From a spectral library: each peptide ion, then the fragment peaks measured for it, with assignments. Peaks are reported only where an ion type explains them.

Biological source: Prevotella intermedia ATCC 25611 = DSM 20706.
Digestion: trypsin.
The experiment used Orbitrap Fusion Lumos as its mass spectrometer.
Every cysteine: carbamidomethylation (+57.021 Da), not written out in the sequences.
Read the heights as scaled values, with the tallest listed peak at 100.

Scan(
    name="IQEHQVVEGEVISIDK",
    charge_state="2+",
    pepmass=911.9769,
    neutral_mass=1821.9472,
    m_z=[110.071, 129.102, 130.086, 147.113, 201.123, 242.150, 244.130, 249.098, 262.140, 266.125, 267.109, 371.193, 375.224, 377.156, 395.168, 415.184, 462.257, 480.257, 508.252, 575.283, 575.341, 636.312, 674.409, 726.889, 735.380, 834.448, 860.474, 963.492, 989.515, 1088.584, 1149.555, 1187.652, 1248.624, 1315.713, 1430.723, 1452.768],
    h=[23, 23, 14, 30, 17, 23, 12, 12, 79, 22, 22, 15, 22, 13, 26, 12, 100, 16, 32, 19, 32, 66, 12, 27, 49, 44, 29, 28, 25, 49, 71, 51, 42, 28, 17, 13],
    ion=["immonium H", "y1-H2O", "y1-NH3", "y1", "int IS", "b2", "y2-H2O", "int EH-H2O", "y2", "int HQ", "int EH", "b3", "y3", "int QEH-H2O", "int QEH", "int VEGE", "y4", "a4", "b4", "b10 2+", "y5", "b5", "y6", "y13 2+", "b6", "b7", "y8", "b8", "y9", "y10", "b10", "y11", "b11", "y12", "b13-H2O", "y13"]
)
Chance of being right: 0.99

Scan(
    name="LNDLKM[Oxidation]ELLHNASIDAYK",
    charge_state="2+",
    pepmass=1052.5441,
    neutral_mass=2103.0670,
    m_z=[110.071, 129.102, 130.086, 136.076, 147.112, 228.134, 229.119, 310.176, 343.161, 381.214, 496.240, 696.357, 748.387, 767.393, 881.438, 1018.496, 1020.540, 1021.047, 1244.672, 1337.683],
    h=[19, 93, 22, 21, 45, 28, 13, 27, 100, 22, 34, 22, 12, 21, 29, 37, 11, 19, 15, 12],
    ion=["immonium H", "y1-H2O", "y1-NH3", "immonium Y", "y1", "b2", "int DL", "y2", "b3", "y3", "y4", "y6", "b13 2+", "y7", "y8", "y9", "precursor-CH4SO 2+", "precursor-CH4SO 2+ 13C", "y11", "b11"]
)
Chance of being right: 0.99

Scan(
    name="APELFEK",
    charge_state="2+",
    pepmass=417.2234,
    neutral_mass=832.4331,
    m_z=[84.080, 86.096, 102.055, 120.080, 129.102, 130.086, 141.102, 147.112, 169.097, 199.107, 215.139, 227.102, 243.134, 258.145, 261.159, 276.155, 277.118, 340.187, 372.699, 381.705, 390.202, 423.224, 536.308, 616.298, 647.338, 665.350, 762.402],
    h=[32, 62, 16, 44, 64, 32, 55, 48, 22, 38, 14, 60, 14, 31, 14, 27, 16, 31, 11, 100, 12, 51, 55, 13, 20, 67, 22],
    ion=["immonium K-NH3", "immonium L/I", "immonium E", "immonium F", "y1-H2O", "y1-NH3", "a2", "y1", "b2", "int PE-CO", "int EL-CO", "int PE", "int EL", "y2-H2O", "int LF", "y2", "int FE", "int PEL", "y6-H2O 2+", "y6 2+", "int ELF", "y3", "y4", "int PELFE", "y5-H2O", "y5", "y6"]
)
Chance of being right: 0.99

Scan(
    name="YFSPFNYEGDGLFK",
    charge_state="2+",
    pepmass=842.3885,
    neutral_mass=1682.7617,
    m_z=[120.080, 129.102, 130.086, 136.075, 147.113, 157.097, 185.092, 217.133, 235.108, 245.128, 262.118, 283.144, 294.181, 311.139, 314.150, 332.160, 359.171, 380.161, 398.171, 446.204, 464.287, 522.234, 579.313, 635.290, 636.335, 643.806, 651.277, 678.318, 678.813, 687.321, 747.367, 765.377, 928.440, 1025.455, 1042.483, 1189.551, 1286.603, 1373.635],
    h=[56, 12, 6, 69, 14, 9, 12, 26, 8, 16, 7, 100, 26, 48, 16, 8, 16, 4, 15, 7, 36, 5, 6, 6, 34, 20, 5, 4, 10, 13, 8, 30, 32, 9, 50, 27, 50, 28],
    ion=["immonium F", "y1-H2O", "y1-NH3", "immonium Y", "y1", "int SP-CO", "int SP", "int PF-CO", "int FS", "int PF", "int FN", "a2", "y2", "b2", "int FSP-H2O", "int FSP", "int PFN", "b3-H2O", "b3", "int SPFN", "y4", "int PFNY", "y5", "y11-NH3 2+", "y6", "y11 2+", "int PFNYE", "y12-H2O 2+", "y12-NH3 2+", "y12 2+", "y7-H2O", "y7", "y8", "y9-NH3", "y9", "y10", "y11", "y12"]
)
Chance of being right: 0.99

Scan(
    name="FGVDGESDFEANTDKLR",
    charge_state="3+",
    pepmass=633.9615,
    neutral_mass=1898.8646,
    m_z=[120.081, 129.102, 157.097, 175.119, 177.102, 187.071, 205.097, 272.124, 288.203, 302.099, 416.298, 419.193, 531.326, 547.286, 604.799, 648.316, 741.348, 746.416, 789.856, 790.356, 798.861, 800.429, 817.453, 848.395, 876.906, 946.495, 1093.564, 1208.591, 1295.622],
    h=[100, 15, 7, 14, 16, 8, 47, 12, 7, 13, 19, 7, 9, 13, 8, 26, 30, 31, 9, 10, 42, 7, 53, 8, 16, 36, 24, 15, 18],
    ion=["immonium F", "int GV-CO", "int GV", "y1", "a2", "int GE", "b2", "int GVD", "y2", "int DGE", "y3", "b4", "y4", "y9 2+", "y10 2+", "y11 2+", "y13 2+", "y6", "y14-H2O 2+", "y14-H2O 2+ 13C", "y14 2+", "y7-NH3", "y7", "y15 2+", "y16 2+", "y8", "y9", "y10", "y11"]
)
Chance of being right: 0.99